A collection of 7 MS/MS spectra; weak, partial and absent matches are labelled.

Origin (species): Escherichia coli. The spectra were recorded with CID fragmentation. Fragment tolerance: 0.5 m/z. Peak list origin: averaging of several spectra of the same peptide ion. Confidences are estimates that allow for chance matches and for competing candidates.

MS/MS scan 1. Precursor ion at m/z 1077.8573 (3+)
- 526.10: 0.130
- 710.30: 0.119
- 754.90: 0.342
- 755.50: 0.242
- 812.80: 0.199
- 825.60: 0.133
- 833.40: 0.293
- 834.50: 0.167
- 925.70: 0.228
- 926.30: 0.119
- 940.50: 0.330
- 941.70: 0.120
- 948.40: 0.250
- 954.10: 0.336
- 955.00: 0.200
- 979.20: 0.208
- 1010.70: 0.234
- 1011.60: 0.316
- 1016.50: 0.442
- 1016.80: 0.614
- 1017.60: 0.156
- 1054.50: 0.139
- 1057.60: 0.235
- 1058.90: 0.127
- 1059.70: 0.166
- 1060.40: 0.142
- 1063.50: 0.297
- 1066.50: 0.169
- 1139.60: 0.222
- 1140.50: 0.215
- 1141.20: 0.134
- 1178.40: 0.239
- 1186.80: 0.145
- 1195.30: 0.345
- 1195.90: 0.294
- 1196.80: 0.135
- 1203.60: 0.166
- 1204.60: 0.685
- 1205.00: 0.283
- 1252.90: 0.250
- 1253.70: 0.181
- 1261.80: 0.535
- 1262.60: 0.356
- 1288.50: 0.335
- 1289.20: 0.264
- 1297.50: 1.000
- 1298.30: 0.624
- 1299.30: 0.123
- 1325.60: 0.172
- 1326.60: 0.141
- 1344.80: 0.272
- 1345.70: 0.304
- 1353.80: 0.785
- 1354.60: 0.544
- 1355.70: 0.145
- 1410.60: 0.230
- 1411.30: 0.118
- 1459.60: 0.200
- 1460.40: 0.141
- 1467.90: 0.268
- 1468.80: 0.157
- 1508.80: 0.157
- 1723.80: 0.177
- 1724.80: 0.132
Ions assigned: y7 (833.40), y8 +D (948.40), y9 +D (1063.50), y10 +D (1178.40), y13 +TTQ (1508.80), y13 2+ (754.90), y14 2+ +D (812.80), y16 2+ +PE (925.70), y17 2+ +G (954.10), y20 2+ +KEN (1139.60), y22 2+ +DE (1261.80), y23 2+ +A (1297.50), y24 2+ +L (1353.80), y25 2+ +I (1410.60), y25 3+ (940.50), y26 2+ +D (1467.90), y27 3+ +L (1016.80), b5 (526.10), b7 +LA (710.30), b12 (1325.60), b16 (1723.80), y19-H2O 2+ (1066.50), a10 or y28 3+ (1054.50), y7 M+1 (834.50), b12 M+1 (1326.60), b16 M+1 (1724.80)
Assignment: ALLDILADEKENGPEDTTQDDDMKQSIVK (0.99)
Elemental formula: C135H223N35O54S | From protein: RNA polymerase sigma factor RpoS (rpoS, P13445)

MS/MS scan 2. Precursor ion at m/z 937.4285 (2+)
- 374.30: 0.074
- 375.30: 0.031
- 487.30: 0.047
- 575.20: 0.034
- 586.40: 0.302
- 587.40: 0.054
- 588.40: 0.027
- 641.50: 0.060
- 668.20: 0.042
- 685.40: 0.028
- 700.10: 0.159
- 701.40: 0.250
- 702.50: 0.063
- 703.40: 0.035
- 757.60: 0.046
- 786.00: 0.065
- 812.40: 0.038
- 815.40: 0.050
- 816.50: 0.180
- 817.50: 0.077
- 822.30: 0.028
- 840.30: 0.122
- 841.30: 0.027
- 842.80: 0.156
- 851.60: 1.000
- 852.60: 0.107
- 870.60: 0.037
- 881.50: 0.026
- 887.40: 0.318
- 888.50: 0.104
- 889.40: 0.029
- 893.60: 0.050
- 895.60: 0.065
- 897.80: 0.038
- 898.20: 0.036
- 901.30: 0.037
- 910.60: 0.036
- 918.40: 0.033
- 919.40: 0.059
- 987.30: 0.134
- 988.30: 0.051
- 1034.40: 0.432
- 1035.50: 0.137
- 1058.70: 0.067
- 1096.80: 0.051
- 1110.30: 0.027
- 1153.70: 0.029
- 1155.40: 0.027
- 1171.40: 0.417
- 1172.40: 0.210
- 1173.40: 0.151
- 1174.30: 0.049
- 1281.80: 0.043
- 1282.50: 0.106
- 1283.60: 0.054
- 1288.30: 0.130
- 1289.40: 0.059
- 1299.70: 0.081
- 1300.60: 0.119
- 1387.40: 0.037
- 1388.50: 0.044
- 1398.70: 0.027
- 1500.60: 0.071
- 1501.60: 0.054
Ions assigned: y3 +AQR (374.30), y4 +I (487.30), y5 +V (586.40), y6 +D (701.40), y7 +D (816.50), y8 +A (887.40), y9 +F (1034.40), y10 +H (1171.40), y11 +Q (1299.70), y12 +V (1398.70), y12 2+ (700.10), y14 2+ +GD (786.00), y15 2+ +M (851.60), b6 (575.20), b8 +QH (840.30), b9 +F (987.30), b12 +ADD (1288.30), b13 +V (1387.40), b14 +I (1500.60), y11-NH3 (1282.50), b8-H2O (822.30), b11-H2O (1155.40), a8 (812.40), y5 M+1 (587.40), y6 M+1 (702.50), y7 M+1 (817.50), b8 M+1 (841.30), y8 M+1 (888.50), b9 M+1 (988.30), y9 M+1 (1035.50), y10 M+1 (1172.40), y11-NH3 M+1 (1283.60), b12 M+1 (1289.40), b14 M+1 (1501.60)
Assignment: GDMGDVQHFADDVIAQR (0.99)
Elemental formula: C78H120N24O28S | From protein: Nickel-responsive regulator (nikR, P0A6Z6)

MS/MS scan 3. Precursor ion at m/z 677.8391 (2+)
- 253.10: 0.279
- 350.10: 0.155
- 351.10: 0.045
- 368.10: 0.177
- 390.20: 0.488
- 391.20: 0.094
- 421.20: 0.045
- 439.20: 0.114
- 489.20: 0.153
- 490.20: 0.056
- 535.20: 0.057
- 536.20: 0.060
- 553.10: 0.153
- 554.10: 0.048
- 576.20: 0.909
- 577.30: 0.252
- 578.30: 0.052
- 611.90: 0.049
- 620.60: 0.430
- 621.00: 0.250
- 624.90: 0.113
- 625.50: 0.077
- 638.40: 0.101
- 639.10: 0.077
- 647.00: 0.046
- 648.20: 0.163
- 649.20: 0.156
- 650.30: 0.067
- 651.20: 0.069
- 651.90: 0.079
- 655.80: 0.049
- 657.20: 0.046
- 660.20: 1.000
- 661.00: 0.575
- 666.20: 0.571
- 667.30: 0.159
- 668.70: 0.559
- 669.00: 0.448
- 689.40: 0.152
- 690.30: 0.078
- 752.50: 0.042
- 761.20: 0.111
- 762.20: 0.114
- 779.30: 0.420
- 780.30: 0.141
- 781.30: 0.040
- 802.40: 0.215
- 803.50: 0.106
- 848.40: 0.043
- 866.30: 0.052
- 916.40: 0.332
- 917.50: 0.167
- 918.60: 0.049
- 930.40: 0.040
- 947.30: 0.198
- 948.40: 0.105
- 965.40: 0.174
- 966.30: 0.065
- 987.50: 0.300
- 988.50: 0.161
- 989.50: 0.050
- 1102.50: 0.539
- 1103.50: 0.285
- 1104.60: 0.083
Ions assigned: y3 +SQR (390.20), y4 +V (489.20), y5 +S (576.20), y6 +I (689.40), y7 +I (802.40), y8 +N (916.40), y9 +A (987.50), y10 +D (1102.50), y11 2+ +H (620.60), b2 +DH (253.10), b3 +D (368.10), b4 +A (439.20), b5 +N (553.10), b6 +I (666.20), b7 +I (779.30), b8 +S (866.30), b9 +V (965.40), b3-H2O (350.10), b4-H2O (421.20), b5-H2O (535.20), b5-NH3 (536.20), b6-H2O (648.20), b7-H2O (761.20), b7-NH3 (762.20), b8-H2O (848.40), b9-H2O (947.30), precursor-H2O 2+ (668.70), b3-H2O M+1 (351.10), y3 M+1 (391.20), y4 M+1 (490.20), b5 M+1 (554.10), y5 M+1 (577.30), b6 M+1 (667.30), y6 M+1 (690.30), b7 M+1 (780.30), y7 M+1 (803.50), y8 M+1 (917.50), b9 M+1 (966.30), y9 M+1 (988.50), y10 M+1 (1103.50)
Assignment: DHDANIISVSQR (0.99)
Elemental formula: C55H91N19O21 | From protein: Glycerol kinase (glpK, P0A6F3)

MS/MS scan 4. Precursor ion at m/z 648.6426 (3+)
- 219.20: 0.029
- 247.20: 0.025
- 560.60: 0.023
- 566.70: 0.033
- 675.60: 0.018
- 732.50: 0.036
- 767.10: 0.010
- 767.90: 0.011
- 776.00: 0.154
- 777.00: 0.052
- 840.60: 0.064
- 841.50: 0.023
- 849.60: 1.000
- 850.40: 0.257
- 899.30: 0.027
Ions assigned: y14 2+ (732.50), y15 2+ +S (776.00), y16 2+ +F (849.60), y16 3+ (566.70), b2 +FV (247.20), y16-H2O 2+ (840.60), a2 (219.20)
Assignment: FVFSNTTEAGISYHAGDK (0.90)
Elemental formula: C87H126N22O29 | From protein: Altronate oxidoreductase (uxaB, P0A6L7)

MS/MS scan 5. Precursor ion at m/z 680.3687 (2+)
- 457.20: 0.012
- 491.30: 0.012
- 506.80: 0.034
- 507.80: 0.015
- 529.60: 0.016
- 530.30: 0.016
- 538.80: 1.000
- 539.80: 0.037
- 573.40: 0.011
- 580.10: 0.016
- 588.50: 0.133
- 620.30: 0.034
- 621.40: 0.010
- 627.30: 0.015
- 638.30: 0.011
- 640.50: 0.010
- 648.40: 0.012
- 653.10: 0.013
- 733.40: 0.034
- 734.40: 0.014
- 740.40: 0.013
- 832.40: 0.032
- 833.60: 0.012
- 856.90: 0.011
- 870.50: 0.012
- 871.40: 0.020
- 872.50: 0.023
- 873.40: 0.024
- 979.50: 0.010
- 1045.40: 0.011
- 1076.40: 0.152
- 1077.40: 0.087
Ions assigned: y5 (620.30), y6 +I (733.40), y7 +V (832.40), y9 +PM(ox) (1076.40), y9 2+ (538.80), y10 2+ +V (588.50), y5 M+1 (621.40), y6 M+1 (734.40), y7 M+1 (833.60), y9 M+1 (1077.40)
Assignment: ALVPM(ox)VIEQTSR (0.99)
Elemental formula: C58H102N16O19S | From protein: ATP-dependent Clp protease proteolytic subunit (clpP, P0A6G7)

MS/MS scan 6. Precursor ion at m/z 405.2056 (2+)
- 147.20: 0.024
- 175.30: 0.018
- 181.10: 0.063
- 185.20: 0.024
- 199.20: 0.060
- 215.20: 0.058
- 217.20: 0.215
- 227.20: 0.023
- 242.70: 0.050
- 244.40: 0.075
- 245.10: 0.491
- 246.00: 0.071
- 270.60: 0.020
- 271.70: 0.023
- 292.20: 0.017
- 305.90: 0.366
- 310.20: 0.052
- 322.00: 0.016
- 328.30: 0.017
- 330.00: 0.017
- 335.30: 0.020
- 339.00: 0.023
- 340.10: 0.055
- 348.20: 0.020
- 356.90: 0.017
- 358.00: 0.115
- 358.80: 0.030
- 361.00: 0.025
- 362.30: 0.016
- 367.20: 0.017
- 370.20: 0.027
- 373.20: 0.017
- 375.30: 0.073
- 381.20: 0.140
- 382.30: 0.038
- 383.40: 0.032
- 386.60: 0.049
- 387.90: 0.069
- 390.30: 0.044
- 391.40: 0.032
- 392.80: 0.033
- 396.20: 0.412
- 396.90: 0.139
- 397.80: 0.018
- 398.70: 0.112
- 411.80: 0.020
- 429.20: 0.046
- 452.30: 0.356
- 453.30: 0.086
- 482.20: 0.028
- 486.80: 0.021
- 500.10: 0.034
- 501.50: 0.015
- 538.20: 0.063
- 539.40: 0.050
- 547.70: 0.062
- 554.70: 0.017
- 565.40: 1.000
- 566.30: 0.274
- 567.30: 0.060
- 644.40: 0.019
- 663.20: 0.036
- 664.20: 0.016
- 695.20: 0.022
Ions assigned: y1 +K (147.20), y2 +Y (310.20), y3 +A (381.20), y4 +A (452.30), y5 +L (565.40), b2 +DE (245.10), b3 +L (358.00), b4 +A (429.20), b3-H2O (340.10), b5-H2O (482.20), a2 (217.20), precursor-H2O 2+ (396.20), y3 M+1 (382.30), y4 M+1 (453.30), y5 M+1 (566.30)
Assignment: DELAAYK (0.80); EDLAAYK (0.15)

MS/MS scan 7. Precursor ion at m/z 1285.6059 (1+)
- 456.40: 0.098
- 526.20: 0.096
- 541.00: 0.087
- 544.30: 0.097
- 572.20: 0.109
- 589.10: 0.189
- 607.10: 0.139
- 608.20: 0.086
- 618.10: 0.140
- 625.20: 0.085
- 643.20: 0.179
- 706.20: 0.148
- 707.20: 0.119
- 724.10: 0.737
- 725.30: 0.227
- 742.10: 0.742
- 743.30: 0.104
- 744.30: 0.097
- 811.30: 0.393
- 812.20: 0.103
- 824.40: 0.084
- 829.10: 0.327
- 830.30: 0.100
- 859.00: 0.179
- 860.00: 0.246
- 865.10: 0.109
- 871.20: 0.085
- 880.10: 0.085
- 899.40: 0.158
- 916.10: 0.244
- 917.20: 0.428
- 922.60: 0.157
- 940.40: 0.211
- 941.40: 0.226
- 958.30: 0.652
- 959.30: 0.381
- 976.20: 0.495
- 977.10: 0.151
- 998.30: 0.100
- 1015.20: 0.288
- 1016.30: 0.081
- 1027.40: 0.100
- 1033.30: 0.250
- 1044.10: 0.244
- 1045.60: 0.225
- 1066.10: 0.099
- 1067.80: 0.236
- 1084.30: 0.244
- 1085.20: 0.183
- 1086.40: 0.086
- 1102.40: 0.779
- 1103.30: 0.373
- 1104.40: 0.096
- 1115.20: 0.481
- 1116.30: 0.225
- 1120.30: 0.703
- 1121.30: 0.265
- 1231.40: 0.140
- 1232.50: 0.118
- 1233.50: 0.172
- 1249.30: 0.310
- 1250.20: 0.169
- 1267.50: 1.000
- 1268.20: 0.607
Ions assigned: y9 (916.10), y11 +AQ (1115.20), b8 (742.10), b9 +S (829.10), b10 +F (976.20), b11 +G (1033.30), b12 +S (1120.30), b8-H2O (724.10), b10-H2O (958.30), b11-H2O (1015.20), b12-H2O (1102.40), b10-H2O M+1 (959.30), b10 M+1 (977.10), b11-H2O M+1 (1016.30), b12-H2O M+1 (1103.30), y11 M+1 (1116.30), b12 M+1 (1121.30)
Assignment: GLAQGTDVSFGSF (0.99)
Elemental formula: C57H84N14O20 | From protein: Large ribosomal subunit protein uL16 (rplP, P0ADY7)